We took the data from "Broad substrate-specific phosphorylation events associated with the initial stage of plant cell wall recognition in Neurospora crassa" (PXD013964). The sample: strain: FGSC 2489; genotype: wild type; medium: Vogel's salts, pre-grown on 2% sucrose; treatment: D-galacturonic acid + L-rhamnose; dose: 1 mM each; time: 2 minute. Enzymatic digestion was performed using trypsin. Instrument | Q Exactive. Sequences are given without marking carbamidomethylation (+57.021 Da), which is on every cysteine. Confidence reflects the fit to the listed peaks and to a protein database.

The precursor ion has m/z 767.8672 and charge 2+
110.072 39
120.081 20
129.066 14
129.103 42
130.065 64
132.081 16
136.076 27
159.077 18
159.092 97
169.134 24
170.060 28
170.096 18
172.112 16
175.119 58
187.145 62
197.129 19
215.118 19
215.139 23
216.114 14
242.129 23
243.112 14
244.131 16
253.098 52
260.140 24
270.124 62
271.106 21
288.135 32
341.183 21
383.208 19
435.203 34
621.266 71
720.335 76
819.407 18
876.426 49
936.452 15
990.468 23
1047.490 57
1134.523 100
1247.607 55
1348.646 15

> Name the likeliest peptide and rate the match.
WTLSGNGVVGEMER
How sure: very high

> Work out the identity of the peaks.
159.092 is immonium W; 175.119 is y1; 187.145 is TL-CO internal; 197.129 is TL-H2O internal; 215.139 is TL internal; 260.140 is a2; 270.124 is b2-H2O; 288.135 is b2; 383.208 is b3-H2O; 435.203 is y3; 621.266 is y5; 720.335 is y6; 819.407 is y7; 876.426 is y8; 990.468 is y9; 1047.490 is y10; 1134.523 is y11; 1247.607 is y12; 1348.646 is y13

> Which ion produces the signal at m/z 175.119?
Assignment for m/z 175.119: y1, i.e. the last residue (R), charge 1+.

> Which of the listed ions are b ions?
b2.

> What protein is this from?
Small ribosomal subunit protein mS29 (rsm23, Q7SD06), residues 448 to 461.